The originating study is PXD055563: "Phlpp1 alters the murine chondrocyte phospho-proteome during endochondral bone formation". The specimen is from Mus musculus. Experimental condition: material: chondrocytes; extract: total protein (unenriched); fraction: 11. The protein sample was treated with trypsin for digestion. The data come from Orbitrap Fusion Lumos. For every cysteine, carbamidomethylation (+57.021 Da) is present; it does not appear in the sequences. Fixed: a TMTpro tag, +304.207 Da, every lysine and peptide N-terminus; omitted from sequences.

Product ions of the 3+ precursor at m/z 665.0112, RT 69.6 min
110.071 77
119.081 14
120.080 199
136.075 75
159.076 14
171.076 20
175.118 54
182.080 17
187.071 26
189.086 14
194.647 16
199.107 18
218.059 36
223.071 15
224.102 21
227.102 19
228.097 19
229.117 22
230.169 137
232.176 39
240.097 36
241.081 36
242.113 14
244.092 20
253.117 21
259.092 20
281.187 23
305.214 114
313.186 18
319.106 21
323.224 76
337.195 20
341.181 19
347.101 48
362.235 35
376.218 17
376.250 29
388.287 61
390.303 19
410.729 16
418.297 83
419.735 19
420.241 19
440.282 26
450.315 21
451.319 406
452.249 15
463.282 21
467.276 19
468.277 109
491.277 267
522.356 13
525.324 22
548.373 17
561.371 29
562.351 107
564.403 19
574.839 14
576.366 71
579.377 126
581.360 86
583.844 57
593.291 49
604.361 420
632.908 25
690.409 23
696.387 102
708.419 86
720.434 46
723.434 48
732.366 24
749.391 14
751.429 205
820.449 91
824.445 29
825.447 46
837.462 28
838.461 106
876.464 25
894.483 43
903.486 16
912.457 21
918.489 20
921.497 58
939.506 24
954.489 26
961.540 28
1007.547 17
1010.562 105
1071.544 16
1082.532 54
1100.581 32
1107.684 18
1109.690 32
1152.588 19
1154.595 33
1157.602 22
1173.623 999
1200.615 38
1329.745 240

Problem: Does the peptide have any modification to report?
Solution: Nope.

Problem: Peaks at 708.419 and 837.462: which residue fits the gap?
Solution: It works out to 129.043, which fits glutamate (E) (residue mass 129.043).

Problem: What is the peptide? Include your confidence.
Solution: GEIFSTCGEEQK [secure]

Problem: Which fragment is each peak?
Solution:
451.319 → y1
579.377 → y2
708.419 → y3
837.462 → y4
894.483 → y5
362.235 → b1
491.277 → b2
604.361 → b3
751.429 → b4
838.461 → b5
939.506 → b6
561.371 → y2-H2O
562.351 → y2-NH3
690.409 → y3-H2O
876.464 → y5-H2O
820.449 → b5-H2O
921.497 → b6-H2O
463.282 → a2
576.366 → a3
723.434 → a4
319.106 → int. TCG
347.101 → int. CGE
120.080 → imm. F
305.214 → cleaved tag